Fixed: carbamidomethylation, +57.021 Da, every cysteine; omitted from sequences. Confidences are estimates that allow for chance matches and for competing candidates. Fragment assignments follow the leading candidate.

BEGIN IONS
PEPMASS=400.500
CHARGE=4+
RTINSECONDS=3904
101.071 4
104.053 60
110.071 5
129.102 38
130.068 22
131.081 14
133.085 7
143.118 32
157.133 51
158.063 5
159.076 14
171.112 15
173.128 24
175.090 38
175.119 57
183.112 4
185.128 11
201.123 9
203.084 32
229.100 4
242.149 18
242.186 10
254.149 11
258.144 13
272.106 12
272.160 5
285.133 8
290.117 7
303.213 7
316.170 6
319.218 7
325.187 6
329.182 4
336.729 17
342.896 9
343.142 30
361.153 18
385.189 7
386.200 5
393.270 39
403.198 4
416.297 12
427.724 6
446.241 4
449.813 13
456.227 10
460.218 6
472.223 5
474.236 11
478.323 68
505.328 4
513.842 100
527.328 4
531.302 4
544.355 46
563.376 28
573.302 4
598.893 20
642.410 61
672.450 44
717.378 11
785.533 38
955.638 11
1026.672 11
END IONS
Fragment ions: y1 +R (175.119) | y2 +K (303.213) | y3 +L (416.297) | y4 +Q (544.355) | y5 +K (672.450) | y5^2 (336.729) | y6 +L (785.533) | y6^2 (393.270) | y7^2 +I (449.813) | y8 +G (955.638) | y8^2 (478.323) | y8^3 (319.218) | y9 +A (1026.672) | y9^2 (513.842) | y9^3 (342.896) | y10^2 +V (563.376) | y11^2 +A (598.893) | y12^2 +S (642.410) | b2 +MA (203.084) | b3 +I (316.170) | b4 +S (403.198) | b5 +A (474.236) | b6 +V (573.302) | y4-NH3 (527.328) | y9-NH3^2 (505.328) | b4-H2O (385.189) | b5-H2O (456.227) | a2 (175.090) | a5 (446.241) | int. SA-CO (131.081) | int. AV-CO (143.118) | int. AI-CO (157.133) | int. SA (159.076) | int. AV (171.112) | int. IS-CO (173.128) | int. IS-H2O (183.112) | int. AI (185.128) | int. IS (201.123) | int. QL (242.149) | int. LK (242.186) | int. AIS-H2O (254.149) | int. SAV (258.144) | int. AIS (272.160) | int. SAVA (329.182) | immonium Q (101.071) | immonium M (104.053)
Best candidate: MAISAVAGILKQLKR
P(correct): 99%
Intensity explained: 83% | Bonds covered: 13 of 14 | Protein: Proteasome activator complex subunit 4 (PSME4, Q14997) | Location: 1203-1217 | Organism: Homo sapiens

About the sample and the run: Sample source (organism): Homo sapiens. Proteolysis was carried out with trypsin. For these spectra the fragmentation method was HCD.